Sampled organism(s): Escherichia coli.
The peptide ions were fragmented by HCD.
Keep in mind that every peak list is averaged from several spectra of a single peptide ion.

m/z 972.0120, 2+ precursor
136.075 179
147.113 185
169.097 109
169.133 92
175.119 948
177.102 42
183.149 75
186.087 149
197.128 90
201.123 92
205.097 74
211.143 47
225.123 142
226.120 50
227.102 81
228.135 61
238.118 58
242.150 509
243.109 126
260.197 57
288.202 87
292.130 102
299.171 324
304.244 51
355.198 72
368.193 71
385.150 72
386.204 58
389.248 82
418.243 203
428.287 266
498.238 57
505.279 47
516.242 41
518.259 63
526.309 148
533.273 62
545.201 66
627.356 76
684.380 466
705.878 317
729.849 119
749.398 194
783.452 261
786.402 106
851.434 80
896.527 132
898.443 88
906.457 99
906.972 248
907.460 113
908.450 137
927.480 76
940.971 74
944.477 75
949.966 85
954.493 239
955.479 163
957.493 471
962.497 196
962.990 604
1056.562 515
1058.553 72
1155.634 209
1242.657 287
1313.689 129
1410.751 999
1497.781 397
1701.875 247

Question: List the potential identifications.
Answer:
1. LQGFSPASVC(+57.02)IVGTHTLR (confidence 99%)

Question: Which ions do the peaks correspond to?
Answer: internal-PA at 169.097, y1 at 175.119, internal-GF-CO at 177.102, internal-QG at 186.087, internal-GF at 205.097, b2-NH3 at 225.123, b2 at 242.150, y2 at 288.202, internal-GFS at 292.130, b3 at 299.171, internal-PASV at 355.198, y3 at 389.248, a5 at 505.279, b5-NH3 at 516.242, y4 at 526.309, b5 at 533.273, y5 at 627.356, y6 at 684.380, y13++ at 705.878, y14++ at 749.398, y7 at 783.452, y16++ at 851.434, y8 at 896.527, y17-H2O++ at 906.457, y9 at 1056.562, y10 at 1155.634, y11 at 1242.657, y12 at 1313.689, y13 at 1410.751, y14 at 1497.781, y16 at 1701.875